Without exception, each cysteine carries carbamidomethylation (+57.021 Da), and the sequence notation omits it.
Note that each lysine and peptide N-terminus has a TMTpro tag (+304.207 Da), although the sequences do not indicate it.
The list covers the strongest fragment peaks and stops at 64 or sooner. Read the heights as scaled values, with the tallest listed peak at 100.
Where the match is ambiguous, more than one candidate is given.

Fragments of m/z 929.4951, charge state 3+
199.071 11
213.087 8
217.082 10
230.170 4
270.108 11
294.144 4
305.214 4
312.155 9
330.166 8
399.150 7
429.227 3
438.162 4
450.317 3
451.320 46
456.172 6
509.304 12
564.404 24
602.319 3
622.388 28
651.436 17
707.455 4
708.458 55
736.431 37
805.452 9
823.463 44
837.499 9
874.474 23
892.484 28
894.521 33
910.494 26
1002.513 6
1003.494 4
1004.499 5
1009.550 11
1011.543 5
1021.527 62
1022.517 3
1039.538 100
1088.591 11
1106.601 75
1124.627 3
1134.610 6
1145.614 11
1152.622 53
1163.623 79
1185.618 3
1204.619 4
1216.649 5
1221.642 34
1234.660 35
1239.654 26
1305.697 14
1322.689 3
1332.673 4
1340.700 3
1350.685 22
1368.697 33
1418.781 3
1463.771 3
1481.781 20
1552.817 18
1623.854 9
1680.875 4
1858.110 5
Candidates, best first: {"GFLNSSELSELAAGPDGEGSLK": "confident, 99%"}
PTMs: only the fixed ones
Formula: C109[13C]14H198N26[15N]4O42
Monoisotopic mass: 2785.4631 Da
Intensity explained: 95%
Cleavages seen: 20 of 21
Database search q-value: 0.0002
Source protein: Elongation factor Ts, mitochondrial (Tsfm, Q9QYU2)
Position in protein: 161-182
Protein's organism: Rattus norvegicus
Observed mass: 2785.463 Da
Fragment annotation: b7 (1039.538), y9 (1163.623), y8 (1106.601), b7-H2O (1021.527), y4 (708.458), b8 (1152.622), y1 (451.320), b5 (823.463), b4 (736.431), y10 (1234.660), b9-H2O (1221.642), b10 (1368.697), y6 (894.521), b6-H2O (892.484), b3 (622.388), b6 (910.494), b9 (1239.654), y2 (564.404), y15++ (874.474), b10-H2O (1350.685), b11 (1481.781), b12 (1552.817), y3 (651.436), y11 (1305.697), b2 (509.304), y9-H2O (1145.614), internal SE-H2O (199.071), y8-H2O (1088.591), internal GPD (270.108), y7 (1009.550), internal SE (217.082), b13 (1623.854), b5-H2O (805.452), internal SEL-H2O (312.155), y5 (837.499), internal SEL (330.166), internal PD (213.087), internal PDGE (399.150), b8-H2O (1134.610), internal PDGEG (456.172), a7 (1011.543), y10-H2O (1216.649), b14 (1680.875), cleaved tag (305.214), y21-NH3++ (1204.619), b11-H2O (1463.771), a10 (1340.700), a8 (1124.627), b7-NH3 (1022.517), y12 (1418.781)

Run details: The sample was prepared from Rattus norvegicus. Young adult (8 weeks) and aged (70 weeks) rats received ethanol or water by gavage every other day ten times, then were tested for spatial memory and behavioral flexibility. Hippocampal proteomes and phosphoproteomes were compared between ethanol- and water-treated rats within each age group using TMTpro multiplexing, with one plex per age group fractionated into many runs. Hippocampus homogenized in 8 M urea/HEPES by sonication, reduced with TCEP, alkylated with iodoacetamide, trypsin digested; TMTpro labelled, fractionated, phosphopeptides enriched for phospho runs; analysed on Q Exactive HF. Sample details: material: hippocampus; time: young adult (8 weeks old at start); tmt mix: ethanol gavage and water gavage rats; fraction: 24. Digest: trypsin. The peptides were measured on Q Exactive HF.